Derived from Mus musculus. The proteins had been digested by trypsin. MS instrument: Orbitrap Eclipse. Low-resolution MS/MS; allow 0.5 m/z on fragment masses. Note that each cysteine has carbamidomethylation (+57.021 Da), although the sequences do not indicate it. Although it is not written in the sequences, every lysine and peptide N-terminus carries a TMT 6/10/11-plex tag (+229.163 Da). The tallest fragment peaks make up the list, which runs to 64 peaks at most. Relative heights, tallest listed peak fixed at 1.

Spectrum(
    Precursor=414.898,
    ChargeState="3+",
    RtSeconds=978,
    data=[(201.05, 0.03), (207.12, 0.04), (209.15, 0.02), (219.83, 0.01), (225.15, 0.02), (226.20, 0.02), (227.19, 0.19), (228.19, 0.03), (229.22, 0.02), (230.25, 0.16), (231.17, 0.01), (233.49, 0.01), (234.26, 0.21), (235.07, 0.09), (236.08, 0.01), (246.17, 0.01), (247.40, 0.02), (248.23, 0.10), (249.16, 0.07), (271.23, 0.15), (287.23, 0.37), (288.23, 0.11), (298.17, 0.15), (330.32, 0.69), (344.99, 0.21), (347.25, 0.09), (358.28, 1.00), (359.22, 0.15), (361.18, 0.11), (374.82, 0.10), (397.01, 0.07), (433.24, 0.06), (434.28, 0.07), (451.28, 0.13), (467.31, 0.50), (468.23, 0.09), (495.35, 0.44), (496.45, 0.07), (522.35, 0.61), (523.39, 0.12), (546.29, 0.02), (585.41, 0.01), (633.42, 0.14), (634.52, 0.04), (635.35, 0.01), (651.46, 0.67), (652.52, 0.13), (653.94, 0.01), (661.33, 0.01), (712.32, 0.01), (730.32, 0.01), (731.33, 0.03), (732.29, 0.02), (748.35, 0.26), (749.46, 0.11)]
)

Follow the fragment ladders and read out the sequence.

Converting the precursor at m/z 414.898 (3+) to neutral mass gives 1241.672 Da.

Series: y; read from: C-terminus; start: water plus a proton (19.018):
y2 288.23: +269.21 = a gap consistent with L/I + R
y3 451.28: +163.05 = Y
y4 522.35: +71.07 = A
y5 651.46: +129.11 = E
y6 748.35: +96.89 = P
From: last y ion; to: whole peptide (MH+); difference: 494.33 = a gap consistent with H + Q, after taking off the terminal +229.16

Start at 1.007 (a proton) and follow the b series from the N-terminus:
b1 287.23: +286.22 = G with the terminal +229.16
b2 358.28: +71.05 = A
b3 495.35: +137.07 = H

Sequence with mass gaps: GAHPEAY<gap 269.21>.

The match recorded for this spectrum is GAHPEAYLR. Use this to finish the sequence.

LR weighs 269.185, for the gap of 269.21.
The peptide's calculated mass is 1241.672 Da.

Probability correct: 99%
Matched peaks:
- 288.23: y2
- 451.28: y3
- 226.20: y3²⁺
- 522.35: y4
- 651.46: y5
- 748.35: y6
- 374.82: y6²⁺
- 287.23: b1
- 358.28: b2
- 495.35: b3
- 248.23: b3²⁺
- 361.18: b5²⁺
- 397.01: b6²⁺
- 271.23: y2-NH3
- 433.24: y3-H2O
- 633.42: y5-H2O
- 731.33: y6-NH3
- 330.32: a2
- 467.31: a3
- 359.22: b2 isotope
- 496.45: b3 isotope
- 523.39: y4 isotope
- 634.52: y5-H2O isotope
- 652.52: y5 isotope
- 732.29: y6-NH3 isotope
- 749.46: y6 isotope